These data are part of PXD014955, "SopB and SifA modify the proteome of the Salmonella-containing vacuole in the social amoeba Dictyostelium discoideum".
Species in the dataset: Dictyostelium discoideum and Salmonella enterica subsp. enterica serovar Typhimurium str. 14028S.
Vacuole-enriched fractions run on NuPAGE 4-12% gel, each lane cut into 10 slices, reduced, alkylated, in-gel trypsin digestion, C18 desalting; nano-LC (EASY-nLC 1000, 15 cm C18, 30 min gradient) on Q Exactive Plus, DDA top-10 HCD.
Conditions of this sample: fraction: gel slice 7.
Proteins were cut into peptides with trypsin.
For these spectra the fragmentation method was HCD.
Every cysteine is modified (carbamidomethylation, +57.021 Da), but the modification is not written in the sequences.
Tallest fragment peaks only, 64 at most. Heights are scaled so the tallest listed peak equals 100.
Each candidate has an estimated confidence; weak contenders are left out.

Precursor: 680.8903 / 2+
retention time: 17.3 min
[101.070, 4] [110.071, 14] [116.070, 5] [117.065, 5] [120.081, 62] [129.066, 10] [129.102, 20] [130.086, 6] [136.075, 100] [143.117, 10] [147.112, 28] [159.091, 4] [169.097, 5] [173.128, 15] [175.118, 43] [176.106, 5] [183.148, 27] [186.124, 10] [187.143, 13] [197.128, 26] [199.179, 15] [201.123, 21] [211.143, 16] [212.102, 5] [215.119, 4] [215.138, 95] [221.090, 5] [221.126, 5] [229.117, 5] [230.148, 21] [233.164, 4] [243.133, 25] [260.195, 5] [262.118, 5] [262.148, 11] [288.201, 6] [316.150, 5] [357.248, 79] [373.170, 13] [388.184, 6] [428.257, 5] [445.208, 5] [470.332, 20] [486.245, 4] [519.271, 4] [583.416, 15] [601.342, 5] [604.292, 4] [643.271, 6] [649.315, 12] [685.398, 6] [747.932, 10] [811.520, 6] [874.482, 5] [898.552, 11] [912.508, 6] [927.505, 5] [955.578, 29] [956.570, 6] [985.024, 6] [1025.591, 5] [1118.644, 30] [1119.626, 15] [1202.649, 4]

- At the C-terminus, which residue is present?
  K = lysine.

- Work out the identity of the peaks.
  imm Y (136.075), a2 (215.138), y3 (357.248), y10 (1118.644), y9 (955.578), y1 (147.112), internal LP-CO (183.148), b2 (243.133), internal EV-CO (201.123), y4 (470.332), y1-H2O (129.102), internal LP (211.143), y5 (583.416), internal GSEV (373.170), y8 (898.552), y1-NH3 (130.086), y7 (811.520), b3-H2O (388.184), b4-H2O (445.208), internal SEV (316.150), internal EV (229.117), internal YG (221.090), y2 (260.195)

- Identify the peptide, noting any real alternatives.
  EIYGSEVLLPIK
Est. probability: 99%

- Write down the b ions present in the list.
  b2.

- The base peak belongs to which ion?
  m/z 136.075 corresponds to imm Y, i.e. the immonium ion of tyrosine.

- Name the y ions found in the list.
  y1, y2, y3, y4, y5, y7, y8, y9 and y10.

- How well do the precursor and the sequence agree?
  Referenced to the computed m/z of 680.8898, the error is +0.8 ppm.